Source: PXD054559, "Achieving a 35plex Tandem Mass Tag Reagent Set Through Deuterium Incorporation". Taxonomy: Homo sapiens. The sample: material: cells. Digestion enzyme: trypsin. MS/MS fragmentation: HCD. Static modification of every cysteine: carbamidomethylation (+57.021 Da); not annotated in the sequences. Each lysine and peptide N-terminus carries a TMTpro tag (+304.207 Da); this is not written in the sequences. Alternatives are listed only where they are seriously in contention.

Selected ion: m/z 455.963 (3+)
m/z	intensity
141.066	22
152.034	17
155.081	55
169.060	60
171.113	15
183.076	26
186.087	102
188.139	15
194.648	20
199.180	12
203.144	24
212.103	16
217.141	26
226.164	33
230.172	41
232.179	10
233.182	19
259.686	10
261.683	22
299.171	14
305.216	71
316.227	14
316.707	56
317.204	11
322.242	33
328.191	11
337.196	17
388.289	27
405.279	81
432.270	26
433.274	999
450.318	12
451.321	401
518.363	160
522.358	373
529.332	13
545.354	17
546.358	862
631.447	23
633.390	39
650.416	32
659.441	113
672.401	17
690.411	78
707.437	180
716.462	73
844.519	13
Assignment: QIIGQAK, probability 0.99
Formula: C49[13C]14H110N12[15N]4O16; Monoisotopic mass: 1364.8637 Da; Explained intensity: 86%; Cleavages seen: 6 of 6; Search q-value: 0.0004; Neutral mass: 1364.867 Da; Stretches of unproven order: none
Annotated peaks: 171.113 -> int(IG), 186.087 -> int(GQ), 226.164 -> y1^2+, 261.683 -> y2^2+, 299.171 -> int(IGQ), 305.216 -> whole tag, 405.279 -> a1, 433.274 -> b1, 451.321 -> y1, 518.363 -> a2, 522.358 -> y2, 529.332 -> b2-17, 546.358 -> b2, 631.447 -> a3, 633.390 -> y3-17, 650.416 -> y3, 659.441 -> b3, 690.411 -> y4-17, 707.437 -> y4, 716.462 -> b4, 844.519 -> b5